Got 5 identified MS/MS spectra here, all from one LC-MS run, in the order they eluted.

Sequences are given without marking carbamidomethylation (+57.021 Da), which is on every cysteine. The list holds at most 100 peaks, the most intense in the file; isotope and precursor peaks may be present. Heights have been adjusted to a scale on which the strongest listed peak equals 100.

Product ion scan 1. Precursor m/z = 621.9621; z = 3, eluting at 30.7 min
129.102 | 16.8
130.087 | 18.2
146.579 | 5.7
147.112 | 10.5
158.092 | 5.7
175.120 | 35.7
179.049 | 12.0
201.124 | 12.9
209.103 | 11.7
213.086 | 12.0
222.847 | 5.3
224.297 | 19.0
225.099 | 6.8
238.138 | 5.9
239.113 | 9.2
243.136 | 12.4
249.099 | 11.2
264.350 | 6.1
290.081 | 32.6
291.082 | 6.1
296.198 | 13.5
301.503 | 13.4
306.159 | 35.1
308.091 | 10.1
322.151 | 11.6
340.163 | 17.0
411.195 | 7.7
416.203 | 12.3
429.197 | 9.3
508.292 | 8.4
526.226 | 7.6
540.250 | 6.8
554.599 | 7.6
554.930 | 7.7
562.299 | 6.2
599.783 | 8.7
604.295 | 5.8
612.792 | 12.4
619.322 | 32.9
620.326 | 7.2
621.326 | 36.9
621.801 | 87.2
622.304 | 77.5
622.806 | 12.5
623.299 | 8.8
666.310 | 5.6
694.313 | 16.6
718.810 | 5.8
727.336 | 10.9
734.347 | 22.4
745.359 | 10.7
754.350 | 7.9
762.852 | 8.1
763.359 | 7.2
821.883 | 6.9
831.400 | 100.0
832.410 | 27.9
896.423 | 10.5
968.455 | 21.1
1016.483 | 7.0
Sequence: TTHADIEQHPDLAEMR (almost certain, 99%)
Modifications: none
Cleavages seen: 9 of 15
Residues the ladder does not order: T1-H3, I6-Q8, L12-E14
Peaks accounted for:
158.092,y1-NH3
175.120,y1
209.103,y3-H2O++
213.086,int(PD)
239.113,int(TH)
306.159,y2
322.151,b3-H2O
340.163,b3
411.195,b4
416.203,y7++
429.197,int(ADIE)
526.226,b5
540.250,y9-NH3++
619.322,y5
620.326,y5 13C
727.336,y12++
734.347,y6
754.350,y13-NH3++
762.852,y13++
763.359,y13++ 13C
831.400,y7
832.410,y7 13C
896.423,b8
968.455,y8

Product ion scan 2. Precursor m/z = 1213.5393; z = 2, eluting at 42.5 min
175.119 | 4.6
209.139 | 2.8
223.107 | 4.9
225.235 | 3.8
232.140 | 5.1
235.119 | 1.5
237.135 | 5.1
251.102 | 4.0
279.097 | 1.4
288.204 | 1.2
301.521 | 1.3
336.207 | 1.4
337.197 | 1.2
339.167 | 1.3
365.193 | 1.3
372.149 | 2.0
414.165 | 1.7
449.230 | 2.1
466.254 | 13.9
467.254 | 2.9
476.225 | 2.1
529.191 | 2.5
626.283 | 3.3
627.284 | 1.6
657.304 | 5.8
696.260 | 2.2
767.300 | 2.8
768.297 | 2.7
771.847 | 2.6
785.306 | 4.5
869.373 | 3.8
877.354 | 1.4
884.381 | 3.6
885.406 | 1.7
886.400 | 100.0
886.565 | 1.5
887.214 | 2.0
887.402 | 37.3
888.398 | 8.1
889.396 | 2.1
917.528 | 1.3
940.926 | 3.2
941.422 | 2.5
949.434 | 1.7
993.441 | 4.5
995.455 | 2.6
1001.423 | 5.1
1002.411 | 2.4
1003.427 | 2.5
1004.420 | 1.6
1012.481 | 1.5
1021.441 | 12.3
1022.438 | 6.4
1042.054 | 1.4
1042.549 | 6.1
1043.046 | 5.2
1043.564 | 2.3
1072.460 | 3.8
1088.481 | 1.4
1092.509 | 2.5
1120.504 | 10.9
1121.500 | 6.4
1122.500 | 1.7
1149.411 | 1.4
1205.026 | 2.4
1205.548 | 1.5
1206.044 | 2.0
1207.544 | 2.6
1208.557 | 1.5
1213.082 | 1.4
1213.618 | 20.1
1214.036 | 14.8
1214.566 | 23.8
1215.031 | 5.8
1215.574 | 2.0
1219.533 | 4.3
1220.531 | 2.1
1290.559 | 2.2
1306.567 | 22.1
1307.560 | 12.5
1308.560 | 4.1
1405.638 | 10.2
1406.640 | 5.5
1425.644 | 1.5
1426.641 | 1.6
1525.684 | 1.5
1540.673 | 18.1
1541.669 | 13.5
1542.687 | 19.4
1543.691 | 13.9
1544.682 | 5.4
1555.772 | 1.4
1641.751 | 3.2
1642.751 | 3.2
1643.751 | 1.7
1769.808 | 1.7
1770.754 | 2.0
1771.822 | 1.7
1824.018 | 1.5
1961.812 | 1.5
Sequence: SYYDQGAVHVSFADPYCPHGR (almost certain, 99%)
Modifications: only the fixed ones
Cleavages seen: 16 of 20
Residues the ladder does not order: S1-Y2, G6-A7, P15-Y16, P18-H19
Peaks accounted for:
175.119,y1
209.139,int(VH-CO)
223.107,a2
232.140,y2
235.119,int(PH)
237.135,int(VH)
251.102,b2
279.097,int(YD)
365.193,int(GAVH)
372.149,int(DQGA)
414.165,b3
449.230,y4-NH3
466.254,y4
467.254,y4 13C
529.191,b4
626.283,y5
627.284,y5 13C
696.260,b6-H2O
767.300,b7-H2O
768.297,b7-H2O 13C
771.847,y13++
785.306,b7
869.373,y7-NH3
884.381,b8
885.406,y16++
886.400,y7
887.402,y7 13C
888.398,y7 13C2
889.396,y7 13C3
940.926,y17-NH3++
941.422,y17-NH3++ 13C
949.434,y17++
993.441,a9
1001.423,y8
1003.427,b9-H2O
1021.441,b9
1022.438,b9 13C
1072.460,y9
1088.481,y19++
1092.509,a10
1120.504,b10
1121.500,b10 13C
1122.500,b10 13C2
1205.026,prec-NH3++
1207.544,b11
1208.557,b11 13C
1219.533,y10
1220.531,y10 13C
1306.567,y11
1307.560,y11 13C
1308.560,y11 13C2
1405.638,y12
1406.640,y12 13C
1425.644,b13
1426.641,b13 13C
1525.684,y13-NH3
1540.673,b14
1541.669,b14 13C
1542.687,y13
1543.691,y13 13C
1544.682,y13 13C2
1641.751,y14
1642.751,y14 13C
1643.751,y14 13C2
1769.808,y16

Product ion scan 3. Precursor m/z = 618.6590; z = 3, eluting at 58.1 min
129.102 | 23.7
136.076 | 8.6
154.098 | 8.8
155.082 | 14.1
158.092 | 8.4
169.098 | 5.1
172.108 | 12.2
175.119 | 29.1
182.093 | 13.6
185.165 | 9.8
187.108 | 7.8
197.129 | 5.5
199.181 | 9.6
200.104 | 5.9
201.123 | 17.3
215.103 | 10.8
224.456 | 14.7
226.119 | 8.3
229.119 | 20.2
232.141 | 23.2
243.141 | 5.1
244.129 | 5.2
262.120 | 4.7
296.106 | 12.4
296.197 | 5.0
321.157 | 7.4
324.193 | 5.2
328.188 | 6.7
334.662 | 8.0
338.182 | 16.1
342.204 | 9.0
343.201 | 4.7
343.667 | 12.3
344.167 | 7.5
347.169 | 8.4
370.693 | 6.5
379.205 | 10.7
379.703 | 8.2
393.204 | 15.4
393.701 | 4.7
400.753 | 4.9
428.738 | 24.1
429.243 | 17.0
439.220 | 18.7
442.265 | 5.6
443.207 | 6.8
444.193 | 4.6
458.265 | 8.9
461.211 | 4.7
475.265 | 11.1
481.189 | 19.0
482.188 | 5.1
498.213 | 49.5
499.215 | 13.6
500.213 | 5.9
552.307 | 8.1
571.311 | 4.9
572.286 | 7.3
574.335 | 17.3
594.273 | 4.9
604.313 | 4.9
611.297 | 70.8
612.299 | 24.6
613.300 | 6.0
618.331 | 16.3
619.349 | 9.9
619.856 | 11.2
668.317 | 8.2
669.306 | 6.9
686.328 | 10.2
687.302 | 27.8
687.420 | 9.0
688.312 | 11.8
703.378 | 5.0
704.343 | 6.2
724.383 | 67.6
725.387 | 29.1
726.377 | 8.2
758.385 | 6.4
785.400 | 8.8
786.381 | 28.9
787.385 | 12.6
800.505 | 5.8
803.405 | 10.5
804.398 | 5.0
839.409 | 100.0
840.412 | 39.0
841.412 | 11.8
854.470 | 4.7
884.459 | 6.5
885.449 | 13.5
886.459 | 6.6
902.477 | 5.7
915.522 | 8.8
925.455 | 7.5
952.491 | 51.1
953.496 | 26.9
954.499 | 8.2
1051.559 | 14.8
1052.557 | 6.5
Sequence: QAFNKDVVIDLICYR (almost certain, 99%)
Modifications: only the fixed ones
Cleavages seen: 12 of 14
Residues the ladder does not order: Q1-A2, K5-D6
Peaks accounted for:
136.076,imm. Y
158.092,y1-NH3
172.108,a2
175.119,y1
182.093,b2-H2O
187.108,int(DV-CO)
200.104,b2
201.123,int(ID-CO)
215.103,int(DV)
229.119,int(ID)
244.129,int(KD)
262.120,int(FN)
321.157,y2-NH3
328.188,int(VID)
338.182,y2
342.204,int(IDL)
343.667,b6-H2O++
344.167,b6-H2O++ 13C
347.169,b3
393.204,b7-H2O++
442.265,int(KDVV)
443.207,b4-H2O
444.193,b4-NH3
461.211,b4
481.189,y3-NH3
482.188,y3-NH3 13C
498.213,y3
499.215,y3 13C
572.286,b5-NH3
594.273,y4-NH3
611.297,y4
612.299,y4 13C
613.300,y4 13C2
686.328,b6-H2O
704.343,b6
724.383,y5
725.387,y5 13C
785.400,b7-H2O
786.381,b7-NH3
787.385,b7-NH3 13C
803.405,b7
839.409,y6
840.412,y6 13C
841.412,y6 13C2
884.459,b8-H2O
885.449,b8-NH3
886.459,b8-NH3 13C
902.477,b8
952.491,y7
953.496,y7 13C
954.499,y7 13C2
1051.559,y8
1052.557,y8 13C

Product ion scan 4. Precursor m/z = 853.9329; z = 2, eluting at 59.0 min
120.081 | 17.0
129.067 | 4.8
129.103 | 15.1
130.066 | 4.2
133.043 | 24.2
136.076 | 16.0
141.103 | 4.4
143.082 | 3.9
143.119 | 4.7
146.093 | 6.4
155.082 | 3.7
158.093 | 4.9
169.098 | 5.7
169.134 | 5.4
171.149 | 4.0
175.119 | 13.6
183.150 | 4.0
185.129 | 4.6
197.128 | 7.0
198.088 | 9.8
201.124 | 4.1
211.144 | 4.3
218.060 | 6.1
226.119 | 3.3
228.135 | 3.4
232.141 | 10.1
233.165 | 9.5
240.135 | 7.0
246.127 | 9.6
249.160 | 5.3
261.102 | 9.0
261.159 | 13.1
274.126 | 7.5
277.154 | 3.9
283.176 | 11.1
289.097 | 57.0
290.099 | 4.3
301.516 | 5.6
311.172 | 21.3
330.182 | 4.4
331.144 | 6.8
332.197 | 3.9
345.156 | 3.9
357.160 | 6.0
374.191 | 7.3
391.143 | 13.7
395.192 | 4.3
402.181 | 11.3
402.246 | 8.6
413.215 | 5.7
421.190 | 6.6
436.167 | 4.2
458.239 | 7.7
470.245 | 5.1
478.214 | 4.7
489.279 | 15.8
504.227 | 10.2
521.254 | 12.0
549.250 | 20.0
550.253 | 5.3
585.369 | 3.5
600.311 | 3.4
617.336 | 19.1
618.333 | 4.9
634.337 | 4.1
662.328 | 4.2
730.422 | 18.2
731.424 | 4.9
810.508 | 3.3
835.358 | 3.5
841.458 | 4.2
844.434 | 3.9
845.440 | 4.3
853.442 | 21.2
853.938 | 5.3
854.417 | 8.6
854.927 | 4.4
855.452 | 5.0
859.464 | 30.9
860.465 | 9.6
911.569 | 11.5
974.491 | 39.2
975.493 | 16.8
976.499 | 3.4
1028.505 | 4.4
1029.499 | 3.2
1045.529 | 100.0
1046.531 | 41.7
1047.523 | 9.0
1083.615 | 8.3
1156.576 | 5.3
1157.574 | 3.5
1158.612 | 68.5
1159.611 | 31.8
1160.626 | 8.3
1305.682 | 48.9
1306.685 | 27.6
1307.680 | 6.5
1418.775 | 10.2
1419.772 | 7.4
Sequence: AGCLFIADEIQSGLGR (almost certain, 99%)
Modifications: only the fixed ones
Cleavages seen: 13 of 15
Residues the ladder does not order: A1-G2, G13-L14
Peaks accounted for:
120.081,imm. F
129.067,b2
133.043,imm. C(cam)
158.093,y1-NH3
175.119,y1
185.129,int(IA)
218.060,int(GC)
228.135,int(GLG)
232.141,y2
233.165,int(LF-CO)
261.102,a3
261.159,int(LF)
289.097,b3
290.099,b3 13C
331.144,int(GCL)
332.197,int(FIA)
402.181,b4
402.246,y4
421.190,int(CLF)
478.214,int(GCLF)
489.279,y5
521.254,a5
549.250,b5
550.253,b5 13C
600.311,y6-NH3
617.336,y6
634.337,a6
662.328,b6
730.422,y7
731.424,y7 13C
841.458,y8-H2O
859.464,y8
860.465,y8 13C
974.491,y9
975.493,y9 13C
976.499,y9 13C2
1028.505,y10-NH3
1029.499,y10-NH3 13C
1045.529,y10
1046.531,y10 13C
1158.612,y11
1159.611,y11 13C
1305.682,y12
1306.685,y12 13C
1307.680,y12 13C2
1418.775,y13
1419.772,y13 13C

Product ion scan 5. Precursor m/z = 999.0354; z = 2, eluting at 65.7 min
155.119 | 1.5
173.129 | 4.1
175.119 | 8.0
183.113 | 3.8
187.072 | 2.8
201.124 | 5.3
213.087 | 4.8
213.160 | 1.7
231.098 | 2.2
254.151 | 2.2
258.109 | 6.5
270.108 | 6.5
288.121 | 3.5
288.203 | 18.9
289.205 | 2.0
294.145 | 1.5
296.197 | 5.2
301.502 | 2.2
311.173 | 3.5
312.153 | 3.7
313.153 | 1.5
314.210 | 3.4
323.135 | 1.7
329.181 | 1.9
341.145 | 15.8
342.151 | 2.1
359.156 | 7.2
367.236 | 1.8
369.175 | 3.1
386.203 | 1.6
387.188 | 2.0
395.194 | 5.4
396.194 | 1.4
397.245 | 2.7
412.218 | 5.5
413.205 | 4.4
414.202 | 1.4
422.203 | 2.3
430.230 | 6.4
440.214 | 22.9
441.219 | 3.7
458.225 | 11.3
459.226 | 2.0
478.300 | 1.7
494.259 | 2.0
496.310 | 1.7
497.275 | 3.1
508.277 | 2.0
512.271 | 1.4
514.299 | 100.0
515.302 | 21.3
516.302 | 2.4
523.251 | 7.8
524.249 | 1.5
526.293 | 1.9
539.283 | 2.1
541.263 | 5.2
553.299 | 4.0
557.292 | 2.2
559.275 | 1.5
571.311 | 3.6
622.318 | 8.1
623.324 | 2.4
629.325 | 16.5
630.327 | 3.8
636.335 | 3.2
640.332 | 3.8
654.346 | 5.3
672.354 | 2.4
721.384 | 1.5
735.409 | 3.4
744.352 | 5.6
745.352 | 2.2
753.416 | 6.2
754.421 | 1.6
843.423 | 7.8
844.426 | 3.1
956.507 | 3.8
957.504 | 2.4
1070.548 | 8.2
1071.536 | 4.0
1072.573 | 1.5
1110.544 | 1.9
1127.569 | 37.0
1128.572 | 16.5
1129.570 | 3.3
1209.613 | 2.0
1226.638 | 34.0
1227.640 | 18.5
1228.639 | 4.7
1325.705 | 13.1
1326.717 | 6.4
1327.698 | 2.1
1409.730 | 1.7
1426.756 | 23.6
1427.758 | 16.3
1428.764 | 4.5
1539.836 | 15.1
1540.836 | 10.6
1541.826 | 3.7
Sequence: AGETVITVVGNLVDDPELR (almost certain, 99%)
Modifications: none
Cleavages seen: 15 of 18
Residues the ladder does not order: A1-E3, P16-E17
Peaks accounted for:
173.129,int(TV-CO)
175.119,y1
183.113,int(TV-H2O)
187.072,int(GE)
201.124,int(TV)
213.087,int(DP)
213.160,int(VI)
231.098,int(ET)
258.109,b3
270.108,int(GET-H2O)
288.121,int(GET)
288.203,y2
289.205,y2 13C
296.197,int(TVI-H2O)
314.210,int(TVI)
341.145,b4-H2O
342.151,b4-H2O 13C
359.156,b4
387.188,int(GETV)
430.230,a5
440.214,b5-H2O
441.219,b5-H2O 13C
458.225,b5
459.226,b5 13C
497.275,y4-NH3
514.299,y4
515.302,y4 13C
516.302,y4 13C2
553.299,b6-H2O
571.311,b6
629.325,y5
630.327,y5 13C
654.346,b7-H2O
672.354,b7
744.352,y6
745.352,y6 13C
753.416,b8-H2O
754.421,b8-H2O 13C
843.423,y7
844.426,y7 13C
956.507,y8
957.504,y8 13C
1070.548,y9
1110.544,y10-NH3
1127.569,y10
1128.572,y10 13C
1129.570,y10 13C2
1209.613,y11-NH3
1226.638,y11
1227.640,y11 13C
1228.639,y11 13C2
1325.705,y12
1326.717,y12 13C
1409.730,y13-NH3
1426.756,y13
1427.758,y13 13C
1428.764,y13 13C2
1539.836,y14
1540.836,y14 13C
1541.826,y14 13C2

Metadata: The sample derives from Streptomyces peucetius subsp. caesius. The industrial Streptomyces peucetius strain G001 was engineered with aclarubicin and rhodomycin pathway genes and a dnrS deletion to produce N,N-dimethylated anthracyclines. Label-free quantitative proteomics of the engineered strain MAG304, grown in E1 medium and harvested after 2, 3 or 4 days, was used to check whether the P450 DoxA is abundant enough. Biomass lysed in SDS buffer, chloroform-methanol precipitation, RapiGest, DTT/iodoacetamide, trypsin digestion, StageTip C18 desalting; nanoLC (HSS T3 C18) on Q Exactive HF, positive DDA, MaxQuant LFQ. The digesting enzyme was trypsin. Which instrument and fragmentation? Q Exactive HF and HCD.